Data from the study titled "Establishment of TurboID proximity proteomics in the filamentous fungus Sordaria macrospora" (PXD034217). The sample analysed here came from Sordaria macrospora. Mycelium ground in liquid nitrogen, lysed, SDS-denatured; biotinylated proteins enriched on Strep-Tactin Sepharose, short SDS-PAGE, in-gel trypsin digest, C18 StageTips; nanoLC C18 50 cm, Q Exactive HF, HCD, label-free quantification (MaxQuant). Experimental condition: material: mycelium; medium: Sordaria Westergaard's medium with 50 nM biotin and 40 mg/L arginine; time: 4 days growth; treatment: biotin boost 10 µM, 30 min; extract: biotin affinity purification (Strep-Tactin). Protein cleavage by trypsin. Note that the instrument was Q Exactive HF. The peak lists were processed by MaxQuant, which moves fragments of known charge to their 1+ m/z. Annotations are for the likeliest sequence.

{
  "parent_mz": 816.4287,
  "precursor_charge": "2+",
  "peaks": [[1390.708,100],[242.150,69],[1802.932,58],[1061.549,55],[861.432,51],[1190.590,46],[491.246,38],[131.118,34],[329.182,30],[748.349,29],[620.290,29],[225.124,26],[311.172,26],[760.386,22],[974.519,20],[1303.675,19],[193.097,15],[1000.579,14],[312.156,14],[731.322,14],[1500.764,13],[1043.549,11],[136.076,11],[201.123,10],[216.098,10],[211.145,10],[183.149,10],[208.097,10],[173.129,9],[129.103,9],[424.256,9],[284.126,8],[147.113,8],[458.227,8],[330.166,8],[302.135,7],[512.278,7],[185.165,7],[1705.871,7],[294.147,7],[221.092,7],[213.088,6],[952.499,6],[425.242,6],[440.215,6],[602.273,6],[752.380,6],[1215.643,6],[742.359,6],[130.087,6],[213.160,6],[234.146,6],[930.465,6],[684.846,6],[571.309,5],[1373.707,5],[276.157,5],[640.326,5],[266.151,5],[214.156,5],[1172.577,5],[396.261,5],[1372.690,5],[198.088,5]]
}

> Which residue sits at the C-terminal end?
Residue: lysine (K).

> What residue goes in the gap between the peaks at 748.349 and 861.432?
Between the peaks lies a gap of 113.083, matching leucine or isoleucine (L/I), for which the residue mass is 113.084.

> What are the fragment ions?
| m/z | ion |
|---|---|
| 129.103 | y1-H2O+ |
| 130.087 | y1-NH3+ |
| 147.113 | y1+ |
| 173.129 | int(SL-CO) |
| 198.088 | int(QS-H2O) |
| 201.123 | int(SL) |
| 214.156 | a2+ |
| 216.098 | int(QS) |
| 225.124 | b2-NH3+ |
| 242.150 | b2+ |
| 276.157 | y2+ |
| 311.172 | b3-H2O+ |
| 312.156 | b3-NH3+ |
| 329.182 | b3+ |
| 330.166 | int(SLE) |
| 424.256 | b4-H2O+ |
| 425.242 | b4-NH3+ |
| 458.227 | int(QSLE) |
| 491.246 | y4+ |
| 571.309 | b5+ |
| 602.273 | y5-H2O+ |
| 620.290 | y5+ |
| 640.326 | b6-H2O+ |
| 731.322 | y6-NH3+ |
| 748.349 | y6+ |
| 861.432 | y7+ |
| 974.519 | y8+ |
| 1061.549 | y9+ |
| 1172.577 | y10-H2O+ |
| 1190.590 | y10+ |
| 1303.675 | y11+ |
| 1372.690 | y12-H2O+ |
| 1390.708 | y12+ |
| 1500.764 | y13-H2O+ |

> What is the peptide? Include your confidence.
IQSLESLLQESQEK
Confidence in the match: very strong
Lower-ranked matches: none

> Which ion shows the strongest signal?
m/z 1390.708 corresponds to y12+, i.e. the last 12 residues (SLESLLQESQEK), charge 1+.